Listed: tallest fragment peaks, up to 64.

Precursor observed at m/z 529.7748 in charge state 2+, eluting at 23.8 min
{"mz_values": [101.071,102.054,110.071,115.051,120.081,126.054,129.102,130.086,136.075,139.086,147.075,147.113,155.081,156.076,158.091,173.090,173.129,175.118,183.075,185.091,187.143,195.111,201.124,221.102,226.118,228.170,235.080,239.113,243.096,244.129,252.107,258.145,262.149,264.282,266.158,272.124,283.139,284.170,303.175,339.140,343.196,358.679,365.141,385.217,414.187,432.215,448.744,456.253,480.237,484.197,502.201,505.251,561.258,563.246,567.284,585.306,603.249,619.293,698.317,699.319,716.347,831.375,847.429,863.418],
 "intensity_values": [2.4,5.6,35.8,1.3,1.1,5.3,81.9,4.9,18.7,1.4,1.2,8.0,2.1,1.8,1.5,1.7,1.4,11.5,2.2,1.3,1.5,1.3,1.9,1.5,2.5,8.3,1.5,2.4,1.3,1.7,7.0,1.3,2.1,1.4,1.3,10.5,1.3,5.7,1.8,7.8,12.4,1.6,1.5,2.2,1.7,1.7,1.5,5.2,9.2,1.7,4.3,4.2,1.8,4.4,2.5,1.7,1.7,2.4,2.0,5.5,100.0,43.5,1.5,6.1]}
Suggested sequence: VKDPNAMQR, 99%
Calculated mass: 1057.5339 Da | Backbone bonds with an ion: 7 of 8 | Measured neutral mass: 1057.535 Da
Assigned peaks: 101.071 (imm Q), 158.091 (y1-NH3), 175.118 (y1), 228.170 (b2), 244.129 (internal KD), 283.139 (internal PNA), 303.175 (y2), 343.196 (b3), 358.679 (y6++), 480.237 (y8++), 505.251 (y4), 619.293 (y5), 699.319 (y6-NH3), 716.347 (y6), 831.375 (y7)

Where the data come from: The sample derives from Vibrio cholerae O1 biovar El Tor str. N16961. Recorded for this sample: material: cell lysate immunoprecipitate; genotype: wild type with SPA-tagged vcdP over-expression plasmid; treatment: anti-FLAG pull-down; medium: LB; time: mid-log phase. The protease here was trypsin. Mass spectrometer: Q Exactive Plus. Fragmentation method: HCD.